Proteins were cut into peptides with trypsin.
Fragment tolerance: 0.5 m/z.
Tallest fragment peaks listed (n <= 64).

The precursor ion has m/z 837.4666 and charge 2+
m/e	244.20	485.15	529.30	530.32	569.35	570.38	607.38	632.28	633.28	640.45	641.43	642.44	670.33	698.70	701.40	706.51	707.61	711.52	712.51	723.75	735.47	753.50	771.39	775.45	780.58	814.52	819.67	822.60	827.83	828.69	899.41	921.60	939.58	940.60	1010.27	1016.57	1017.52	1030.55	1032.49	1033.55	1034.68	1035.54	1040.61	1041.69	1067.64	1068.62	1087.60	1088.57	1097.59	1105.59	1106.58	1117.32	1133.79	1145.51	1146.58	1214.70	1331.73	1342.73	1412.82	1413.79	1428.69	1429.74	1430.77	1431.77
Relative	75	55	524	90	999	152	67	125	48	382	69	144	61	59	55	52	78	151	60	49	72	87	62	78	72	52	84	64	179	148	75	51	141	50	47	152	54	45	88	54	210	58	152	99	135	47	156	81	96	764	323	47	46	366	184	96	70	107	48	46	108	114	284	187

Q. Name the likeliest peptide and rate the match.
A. LFQAFQVSLAPEVPK (confidence 0.99)

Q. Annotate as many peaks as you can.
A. 244.20 -> y2+ +PK, 569.35 -> y5+ +PEV, 640.45 -> y6+ +A, 753.50 -> y7+ +L, 939.58 -> y9+ +VS, 1067.64 -> y10+ +Q, 1214.70 -> y11+ +F, 607.38 -> b5+, 1034.68 -> b9+, 1105.59 -> b10+ +A, 1331.73 -> b12+ +PE, 1430.77 -> b13+ +V, 822.60 -> y8-H2O+, 1016.57 -> b9-H2O+, 1087.60 -> b10-H2O+, 1412.82 -> b13-H2O+, 570.38 -> y5+ M+1, 641.43 -> y6+ M+1, 940.60 -> y9+ M+1, 1035.54 -> b9+ M+1, 1068.62 -> y10+ M+1, 1106.58 -> b10+ M+1, 1431.77 -> b13+ M+1

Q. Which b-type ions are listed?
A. b5, b9, b10, b12 and b13.

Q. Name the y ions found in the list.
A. y2, y5, y6, y7, y9, y10 and y11.

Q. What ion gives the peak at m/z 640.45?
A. The ion observed at m/z 640.45 is y6+. It represents the last 6 residues (APEVPK), charge 1+.